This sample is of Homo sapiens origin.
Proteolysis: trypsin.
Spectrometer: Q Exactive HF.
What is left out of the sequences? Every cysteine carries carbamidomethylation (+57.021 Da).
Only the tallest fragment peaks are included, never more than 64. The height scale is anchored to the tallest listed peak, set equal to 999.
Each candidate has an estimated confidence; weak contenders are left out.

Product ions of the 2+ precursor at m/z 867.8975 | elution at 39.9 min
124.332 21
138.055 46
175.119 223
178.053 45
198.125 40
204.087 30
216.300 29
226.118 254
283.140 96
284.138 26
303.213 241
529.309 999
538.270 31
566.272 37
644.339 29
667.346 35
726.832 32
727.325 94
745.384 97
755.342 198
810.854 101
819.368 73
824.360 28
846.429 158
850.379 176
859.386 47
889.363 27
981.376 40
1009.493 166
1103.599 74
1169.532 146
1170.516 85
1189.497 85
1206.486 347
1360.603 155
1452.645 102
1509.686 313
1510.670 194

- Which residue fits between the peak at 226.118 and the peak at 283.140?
  The difference is 57.022, which corresponds to glycine (G), residue mass 57.021.

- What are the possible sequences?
  PQGPWCYTTDPEKR
Est. probability: 0.99

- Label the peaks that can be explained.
  y1: 175.119
y2: 303.213
y4: 529.309
y5: 644.339
y6: 745.384
y7: 846.429
y8: 1009.493
y9: 1169.532
y11: 1452.645
y11++: 726.832
y12: 1509.686
y12++: 755.342
y13++: 819.368
b2: 226.118
b3: 283.140
b5: 566.272
b7: 889.363
b10: 1206.486
y13-NH3++: 810.854
a2: 198.125
precursor-NH3++: 859.386
internal PW: 284.138

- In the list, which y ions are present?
  y1, y2, y4, y5, y6, y7, y8, y9, y11, y12 and y13.

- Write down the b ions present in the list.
  b2, b3, b5, b7 and b10.

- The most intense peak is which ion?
  Ion: y4. m/z: 529.309. Corresponds to the last 4 residues (PEKR), charge 1+.